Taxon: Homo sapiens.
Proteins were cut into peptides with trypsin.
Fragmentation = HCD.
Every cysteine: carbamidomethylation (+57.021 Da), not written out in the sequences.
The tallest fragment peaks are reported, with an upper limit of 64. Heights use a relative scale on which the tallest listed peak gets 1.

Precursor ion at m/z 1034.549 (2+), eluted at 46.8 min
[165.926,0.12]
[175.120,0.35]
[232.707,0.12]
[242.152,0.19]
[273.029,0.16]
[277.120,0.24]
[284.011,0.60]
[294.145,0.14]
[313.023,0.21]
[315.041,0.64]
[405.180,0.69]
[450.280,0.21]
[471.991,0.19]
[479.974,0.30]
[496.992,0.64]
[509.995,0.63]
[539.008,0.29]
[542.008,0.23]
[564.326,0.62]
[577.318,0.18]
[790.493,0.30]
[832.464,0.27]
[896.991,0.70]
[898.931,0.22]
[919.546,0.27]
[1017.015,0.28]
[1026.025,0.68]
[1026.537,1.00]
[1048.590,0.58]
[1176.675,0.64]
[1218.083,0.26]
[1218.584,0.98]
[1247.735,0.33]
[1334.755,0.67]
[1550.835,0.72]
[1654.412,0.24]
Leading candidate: FEQLSESAKEELINFKR [almost certain]
Mods: none
Elemental formula: C92H146N24O30
Explained peaks:
175.12 → y1
450.28 → y3
564.33 → y4
790.49 → y6
919.55 → y7
1048.59 → y8
1176.68 → y9
1247.74 → y10
1334.76 → y11
1550.84 → y13
832.46 → y14²⁺
277.12 → b2
405.18 → b3
1026.03 → parent-NH3²⁺
242.15 → int(QL)